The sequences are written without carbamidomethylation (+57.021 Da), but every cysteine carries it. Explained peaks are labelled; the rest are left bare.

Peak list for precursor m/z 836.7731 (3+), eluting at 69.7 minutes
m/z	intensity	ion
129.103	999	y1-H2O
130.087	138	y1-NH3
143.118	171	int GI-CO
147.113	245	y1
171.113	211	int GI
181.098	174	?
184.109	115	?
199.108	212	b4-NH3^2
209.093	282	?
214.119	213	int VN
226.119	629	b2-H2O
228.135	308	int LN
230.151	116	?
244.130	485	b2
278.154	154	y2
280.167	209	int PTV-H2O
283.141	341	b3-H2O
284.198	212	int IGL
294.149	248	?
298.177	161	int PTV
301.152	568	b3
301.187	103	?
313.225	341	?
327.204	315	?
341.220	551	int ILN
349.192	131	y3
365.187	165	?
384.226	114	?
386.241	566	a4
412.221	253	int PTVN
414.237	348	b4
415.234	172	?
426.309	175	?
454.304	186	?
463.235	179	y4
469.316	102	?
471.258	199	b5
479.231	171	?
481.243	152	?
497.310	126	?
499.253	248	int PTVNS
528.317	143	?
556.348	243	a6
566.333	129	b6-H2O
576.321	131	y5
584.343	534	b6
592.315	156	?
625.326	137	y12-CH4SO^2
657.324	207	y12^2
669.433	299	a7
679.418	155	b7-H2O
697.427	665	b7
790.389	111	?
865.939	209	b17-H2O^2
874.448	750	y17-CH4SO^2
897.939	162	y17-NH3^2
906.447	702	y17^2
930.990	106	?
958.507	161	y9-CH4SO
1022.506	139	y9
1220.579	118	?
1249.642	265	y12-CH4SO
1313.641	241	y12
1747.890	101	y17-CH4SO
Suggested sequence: DKGIGLIPTVNSPGHM(ox)DAILNAMK
Match confidence: 80%
Close rivals: DKGIGLIPTVNSPGHMDAILNAM(ox)K (confidence 20%)
Observed mass: 2507.297 Da

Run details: Protein cleavage by trypsin. Instrument: Orbitrap Fusion Lumos; fragmentation: HCD.